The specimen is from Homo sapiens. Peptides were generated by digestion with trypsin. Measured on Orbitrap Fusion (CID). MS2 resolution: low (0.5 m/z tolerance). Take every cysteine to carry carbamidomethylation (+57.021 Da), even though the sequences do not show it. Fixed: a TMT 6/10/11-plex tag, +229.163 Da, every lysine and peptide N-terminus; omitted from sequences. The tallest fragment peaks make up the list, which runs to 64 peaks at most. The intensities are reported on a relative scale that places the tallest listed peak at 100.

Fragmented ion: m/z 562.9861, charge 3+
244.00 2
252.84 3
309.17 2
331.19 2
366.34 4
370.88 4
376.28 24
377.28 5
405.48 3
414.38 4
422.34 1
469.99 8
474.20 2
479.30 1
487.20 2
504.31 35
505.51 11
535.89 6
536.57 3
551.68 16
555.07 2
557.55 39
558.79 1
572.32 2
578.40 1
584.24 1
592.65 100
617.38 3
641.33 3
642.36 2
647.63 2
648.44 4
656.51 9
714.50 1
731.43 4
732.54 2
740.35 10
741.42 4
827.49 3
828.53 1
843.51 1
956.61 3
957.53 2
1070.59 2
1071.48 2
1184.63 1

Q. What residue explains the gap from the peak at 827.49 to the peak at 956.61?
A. A difference of 129.12 is observed; it matches glutamate (E), residue mass 129.04.

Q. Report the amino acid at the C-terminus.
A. K, that is, lysine.

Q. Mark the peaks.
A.
- y2++, 252.84
- y4++, 366.34
- b5++, 370.88
- y1+, 376.28
- y1+ M+1, 377.28
- b6++, 414.38
- y2+, 504.31
- y2+ M+1, 505.51
- b8++, 535.89
- b9++, 592.65
- y3+, 617.38
- b4+, 641.33
- b4+ M+1, 642.36
- b10++, 656.51
- y4+, 731.43
- y4+ M+1, 732.54
- b5+, 740.35
- b5+ M+1, 741.42
- b6+, 827.49
- b6+ M+1, 828.53
- b7+, 956.61
- b7+ M+1, 957.53

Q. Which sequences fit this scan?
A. EGPQVSENLQK (0.99)